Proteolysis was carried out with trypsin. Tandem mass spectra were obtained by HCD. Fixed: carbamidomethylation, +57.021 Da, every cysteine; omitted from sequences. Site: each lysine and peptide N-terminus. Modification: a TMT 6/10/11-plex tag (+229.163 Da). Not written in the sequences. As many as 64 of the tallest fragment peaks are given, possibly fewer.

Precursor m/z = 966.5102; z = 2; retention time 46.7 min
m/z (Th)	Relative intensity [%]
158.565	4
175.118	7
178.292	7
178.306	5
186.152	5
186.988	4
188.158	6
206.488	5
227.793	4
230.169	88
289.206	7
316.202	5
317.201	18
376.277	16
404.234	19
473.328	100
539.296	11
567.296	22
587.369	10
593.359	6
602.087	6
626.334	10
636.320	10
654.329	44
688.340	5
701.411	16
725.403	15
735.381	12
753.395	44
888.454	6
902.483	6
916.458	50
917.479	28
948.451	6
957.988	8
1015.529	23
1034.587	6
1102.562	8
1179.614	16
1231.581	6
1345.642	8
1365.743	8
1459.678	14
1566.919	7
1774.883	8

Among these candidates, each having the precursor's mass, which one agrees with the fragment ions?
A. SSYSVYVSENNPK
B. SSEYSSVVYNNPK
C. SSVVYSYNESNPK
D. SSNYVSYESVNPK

SSYSVYVSENNPK, choice A.

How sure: firm, 99%
Labelled peaks: 230.169: whole tag | 289.206: a1 | 317.201: b1 | 376.277: y1 | 404.234: b2 | 473.328: y2 | 539.296: a3 | 567.296: b3 | 587.369: y3 | 626.334: a4 | 636.320: b4-H2O | 654.329: b4 | 701.411: y4 | 725.403: a5 | 735.381: b5-H2O | 753.395: b5 | 916.458: b6 | 917.479: y6 | 957.988: precursor-NH3++ | 1015.529: b7 | 1102.562: b8 | 1179.614: y8 | 1345.642: b10 | 1459.678: b11